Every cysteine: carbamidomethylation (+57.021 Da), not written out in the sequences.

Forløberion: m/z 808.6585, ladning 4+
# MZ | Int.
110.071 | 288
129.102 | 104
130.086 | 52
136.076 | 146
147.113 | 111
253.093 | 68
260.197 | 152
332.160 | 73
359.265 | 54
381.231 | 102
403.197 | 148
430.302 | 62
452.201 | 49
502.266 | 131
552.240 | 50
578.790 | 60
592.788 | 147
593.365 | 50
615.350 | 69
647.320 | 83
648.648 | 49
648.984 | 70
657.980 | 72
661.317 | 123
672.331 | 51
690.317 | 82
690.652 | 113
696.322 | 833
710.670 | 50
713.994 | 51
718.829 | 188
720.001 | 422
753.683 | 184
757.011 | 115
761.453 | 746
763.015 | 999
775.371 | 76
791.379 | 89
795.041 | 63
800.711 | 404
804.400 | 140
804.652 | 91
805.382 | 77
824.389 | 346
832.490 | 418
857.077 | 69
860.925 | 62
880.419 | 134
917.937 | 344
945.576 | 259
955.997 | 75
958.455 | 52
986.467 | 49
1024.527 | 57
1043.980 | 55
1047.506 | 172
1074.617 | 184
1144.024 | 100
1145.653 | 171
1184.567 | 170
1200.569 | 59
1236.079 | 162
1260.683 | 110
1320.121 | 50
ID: KFRDEELEHHDIGLDHDAELAPAYAVLK (99%)
Monoisotopic mass: 3230.5996 Da | Error: +1.6 ppm | Cleavages seen: 18 of 27 | Observed mass: 3230.605 Da
What each peak is: y1+ = 147.113 | y2+ = 260.197 | y3+ = 359.265 | y4+ = 430.302 | y5+ = 593.365 | y7+ = 761.453 | y7++ = 381.231 | y8+ = 832.490 | y9+ = 945.576 | y10+ = 1074.617 | y11+ = 1145.653 | y12+ = 1260.683 | y18++ = 955.997 | y19++ = 1024.527 | b6+ = 805.382 | b6++ = 403.197 | b8+ = 1047.506 | b9+ = 1184.567 | b9++ = 592.788 | b10++ = 661.317 | b11++ = 718.829 | b12++ = 775.371 | b15++ = 917.937 | b16++ = 986.467 | b16+++ = 657.980 | b17++ = 1043.980 | b17+++ = 696.322 | b18+++ = 720.001 | b19++ = 1144.024 | b19+++ = 763.015 | b20++ = 1200.569 | b20+++ = 800.711 | b21++ = 1236.079 | b21+++ = 824.389 | b23++ = 1320.121 | b23+++ = 880.419 | b25+++ = 958.455 | y1-H2O+ = 129.102 | y1-NH3+ = 130.086 | p-NH3++++ = 804.400 | internal-HD = 253.093 | internal-PAY = 332.160 | internal-PAYAV = 502.266 | internal-PAYAVL = 615.350 | immonium H = 110.071 | immonium Y = 136.076 | p-NH3++++ M+1 = 804.652

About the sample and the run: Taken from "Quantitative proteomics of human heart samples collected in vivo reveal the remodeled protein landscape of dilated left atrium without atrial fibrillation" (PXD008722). The biological material was derived from Homo sapiens. Conditions of this sample: material: right atrium biopsy; clinical group: mitral valve regurgitation; fraction: 8. Protease: trypsin. Instrument = Q Exactive; fragmentation = HCD.